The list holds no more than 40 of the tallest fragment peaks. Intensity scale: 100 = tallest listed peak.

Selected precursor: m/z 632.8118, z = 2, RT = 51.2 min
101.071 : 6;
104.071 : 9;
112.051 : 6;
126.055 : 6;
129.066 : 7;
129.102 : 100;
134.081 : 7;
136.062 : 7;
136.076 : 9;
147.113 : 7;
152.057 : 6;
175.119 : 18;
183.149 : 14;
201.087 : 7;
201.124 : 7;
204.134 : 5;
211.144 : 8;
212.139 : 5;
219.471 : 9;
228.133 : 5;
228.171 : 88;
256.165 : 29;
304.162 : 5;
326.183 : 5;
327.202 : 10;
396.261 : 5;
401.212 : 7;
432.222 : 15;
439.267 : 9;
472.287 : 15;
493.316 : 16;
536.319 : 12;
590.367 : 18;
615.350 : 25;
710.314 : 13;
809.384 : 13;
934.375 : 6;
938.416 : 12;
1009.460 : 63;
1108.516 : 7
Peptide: [Carbamidomethyl]-VVAEVYDQER
Confidence in the match: 80%
Next best: none
Precursor neutral mass: 1263.609 Da
Ion assignments: [(101.071, "imm(Q)"), (129.102, "a1"), (136.076, "imm(Y)"), (175.119, "y1"), (201.087, "internal AE"), (228.171, "a2"), (256.165, "b2"), (304.162, "y2"), (327.202, "b3"), (432.222, "y3"), (710.314, "y5"), (809.384, "y6"), (938.416, "y7"), (1009.460, "y8"), (1108.516, "y9")]

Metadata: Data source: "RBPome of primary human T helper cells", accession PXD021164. Origin (species): Homo sapiens. Recorded for this sample: material: CD4+ T helper cells (TH0 culture); treatment: UV crosslinking; extract: oligo-dT RNA interactome capture eluate, RNase treated. The peptides result from digestion with trypsin. Setup: Q Exactive HF, HCD.